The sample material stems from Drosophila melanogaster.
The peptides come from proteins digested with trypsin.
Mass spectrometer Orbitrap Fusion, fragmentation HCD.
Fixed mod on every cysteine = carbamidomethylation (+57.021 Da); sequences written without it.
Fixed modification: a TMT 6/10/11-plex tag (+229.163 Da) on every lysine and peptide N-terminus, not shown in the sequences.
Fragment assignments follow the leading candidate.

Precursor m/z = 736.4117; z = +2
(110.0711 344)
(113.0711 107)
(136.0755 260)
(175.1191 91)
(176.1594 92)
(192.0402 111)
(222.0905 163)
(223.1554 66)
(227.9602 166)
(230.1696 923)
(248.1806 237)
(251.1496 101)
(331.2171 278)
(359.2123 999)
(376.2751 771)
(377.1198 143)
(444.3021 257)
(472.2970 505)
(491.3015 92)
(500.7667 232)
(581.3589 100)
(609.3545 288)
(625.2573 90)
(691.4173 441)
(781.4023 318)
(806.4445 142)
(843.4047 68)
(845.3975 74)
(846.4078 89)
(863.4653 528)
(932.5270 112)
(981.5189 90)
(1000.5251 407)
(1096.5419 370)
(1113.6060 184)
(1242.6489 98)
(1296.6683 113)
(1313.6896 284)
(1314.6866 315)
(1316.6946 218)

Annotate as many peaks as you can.
- b1+, 359.2123
- intact tag, 230.1696
- y1+, 376.2751
- y6+, 863.4653
- b2+, 472.2970
- y4+, 691.4173
- y7+, 1000.5251
- b8+, 1096.5419
- immonium H, 110.0711
- b5+, 781.4023
- b3+, 609.3545
- a1+, 331.2171
- a2+, 444.3021
- y7++, 500.7667
- y8+, 1113.6060
- y5+, 806.4445
- int. IH, 251.1496
- a3+, 581.3589
- y2+, 491.3015
- b7+, 981.5189
- int. IH-CO, 223.1554

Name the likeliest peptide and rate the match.
EIHGDSLDK
Match probability: 99%